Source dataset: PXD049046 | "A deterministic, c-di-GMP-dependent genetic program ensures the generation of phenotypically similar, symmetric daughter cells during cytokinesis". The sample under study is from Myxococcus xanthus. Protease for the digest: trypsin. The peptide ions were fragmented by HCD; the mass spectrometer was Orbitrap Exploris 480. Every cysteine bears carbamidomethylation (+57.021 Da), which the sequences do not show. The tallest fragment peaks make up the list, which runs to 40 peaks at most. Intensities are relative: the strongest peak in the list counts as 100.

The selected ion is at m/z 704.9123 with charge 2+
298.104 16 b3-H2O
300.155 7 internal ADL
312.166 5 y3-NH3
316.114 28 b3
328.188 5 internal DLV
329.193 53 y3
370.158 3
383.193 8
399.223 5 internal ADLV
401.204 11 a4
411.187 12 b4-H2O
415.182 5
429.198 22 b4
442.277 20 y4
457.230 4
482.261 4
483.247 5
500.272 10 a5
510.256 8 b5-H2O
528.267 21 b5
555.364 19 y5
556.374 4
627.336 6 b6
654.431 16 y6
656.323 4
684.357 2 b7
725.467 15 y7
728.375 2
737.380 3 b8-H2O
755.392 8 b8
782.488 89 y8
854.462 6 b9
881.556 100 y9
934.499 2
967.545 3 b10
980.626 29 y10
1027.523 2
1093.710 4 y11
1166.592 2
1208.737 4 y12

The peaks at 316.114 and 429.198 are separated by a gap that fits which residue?
The gap amounts to 113.084; the matching residue is leucine or isoleucine (L/I) at residue mass 113.084.

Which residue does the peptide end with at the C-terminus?
R, that is, arginine.

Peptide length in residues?
Peptide length = 14 residues.

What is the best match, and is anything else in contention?
EADLVVGAVLIPGR [confident]

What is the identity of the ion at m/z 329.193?
Identity of m/z 329.193: y3 - the last 3 residues (PGR), charge 1+.